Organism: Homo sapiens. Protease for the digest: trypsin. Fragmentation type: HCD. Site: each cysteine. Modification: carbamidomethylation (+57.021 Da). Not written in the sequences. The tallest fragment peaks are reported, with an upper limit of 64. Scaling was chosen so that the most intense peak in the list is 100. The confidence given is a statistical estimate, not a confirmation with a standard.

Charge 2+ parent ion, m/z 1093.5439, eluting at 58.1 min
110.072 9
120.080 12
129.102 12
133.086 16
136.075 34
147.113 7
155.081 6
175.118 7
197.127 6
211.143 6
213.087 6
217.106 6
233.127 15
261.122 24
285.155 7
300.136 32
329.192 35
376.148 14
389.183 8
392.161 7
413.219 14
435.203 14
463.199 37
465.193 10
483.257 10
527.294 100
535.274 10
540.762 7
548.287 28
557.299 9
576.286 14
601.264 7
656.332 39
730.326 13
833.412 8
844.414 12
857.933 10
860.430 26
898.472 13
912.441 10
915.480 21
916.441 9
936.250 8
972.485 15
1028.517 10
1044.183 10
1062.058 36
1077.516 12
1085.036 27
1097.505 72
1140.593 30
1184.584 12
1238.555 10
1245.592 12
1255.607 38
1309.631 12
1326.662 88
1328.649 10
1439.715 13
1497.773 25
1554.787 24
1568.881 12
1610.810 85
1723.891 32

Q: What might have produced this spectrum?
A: YPMALGNLADLEELEPTPGR
Chance of being right: 99%

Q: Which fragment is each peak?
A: 136.075 -> imm(Y) | 155.081 -> internal PG | 175.118 -> y1 | 233.127 -> a2 | 261.122 -> b2 | 285.155 -> internal LGN | 300.136 -> internal PMA | 329.192 -> y3 | 392.161 -> b3 | 413.219 -> y4-NH3 | 435.203 -> a4 | 463.199 -> b4 | 527.294 -> y5 | 548.287 -> a5 | 576.286 -> b5 | 656.332 -> y6 | 730.326 -> b7-NH3 | 860.430 -> b8 | 898.472 -> y8 | 1085.036 -> prec-NH3++ | 1140.593 -> y10 | 1255.607 -> y11 | 1309.631 -> y12-NH3 | 1326.662 -> y12 | 1439.715 -> y13 | 1610.810 -> y15 | 1723.891 -> y16

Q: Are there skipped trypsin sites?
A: Missed sites: 0.

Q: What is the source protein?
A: Menin (MEN1, O00255), residues 276 to 295.